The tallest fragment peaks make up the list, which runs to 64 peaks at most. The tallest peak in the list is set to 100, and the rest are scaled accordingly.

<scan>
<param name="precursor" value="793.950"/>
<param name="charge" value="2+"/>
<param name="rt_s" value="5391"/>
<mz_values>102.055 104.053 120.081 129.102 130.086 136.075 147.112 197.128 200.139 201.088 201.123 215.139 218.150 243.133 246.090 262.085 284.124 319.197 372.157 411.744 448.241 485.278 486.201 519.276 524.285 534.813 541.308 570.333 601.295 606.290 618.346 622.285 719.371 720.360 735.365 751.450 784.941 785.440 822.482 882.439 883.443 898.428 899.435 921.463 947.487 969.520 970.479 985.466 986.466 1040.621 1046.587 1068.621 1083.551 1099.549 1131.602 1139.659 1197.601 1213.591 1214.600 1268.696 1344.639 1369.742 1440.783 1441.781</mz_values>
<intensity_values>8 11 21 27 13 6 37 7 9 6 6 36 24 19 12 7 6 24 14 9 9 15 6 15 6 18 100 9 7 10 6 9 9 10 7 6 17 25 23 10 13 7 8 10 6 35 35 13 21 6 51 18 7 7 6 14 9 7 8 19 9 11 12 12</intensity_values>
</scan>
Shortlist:
1. RVGIDPLAFVAETAK (confidence 0.99)
Modifications: none; Monoisotopic mass: 1585.8828 Da; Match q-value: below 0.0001; Protein match: UDP-3-O-acylglucosamine N-acyltransferase (lpxD, A0A414LBL6); Protein positions: 98-112; Taxon: Bacteroides intestinalis
Peak identities:
  102.055 imm E
  120.081 imm F
  129.102 y_1-H2O
  130.086 y_1-NH3
  147.112 y_1
  200.139 y_2-H2O
  201.088 AE internal
  201.123 y_2-NH3
  218.150 y_2
  319.197 y_3
  411.744 b_8²⁺
  448.241 y_4
  485.278 b_9²⁺
  519.276 y_5
  524.285 b_5-NH3
  534.813 b_10²⁺
  541.308 b_5
  570.333 b_11²⁺
  618.346 y_6
  751.450 b_7
  784.941 precursor-H2O²⁺
  785.440 precursor-NH3²⁺
  822.482 b_8
  1040.621 a_10
  1046.587 y_10
  1068.621 b_10
  1139.659 b_11
  1268.696 b_12
  1369.742 b_13
  1440.783 b_14
  1441.781 b_14 iso1
Likely also present: EIMNLSYLAEQM[Oxidation]K (2+, m/z 793.38): b_2 243.133, y_5 622.285, y_6 735.365, y_7 898.428, y_8 985.466

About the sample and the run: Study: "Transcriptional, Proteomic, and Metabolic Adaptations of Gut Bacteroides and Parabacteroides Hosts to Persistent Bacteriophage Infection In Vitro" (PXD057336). The digest was prepared with trypsin. Fragmentation: HCD; instrument: Orbitrap Exploris 480.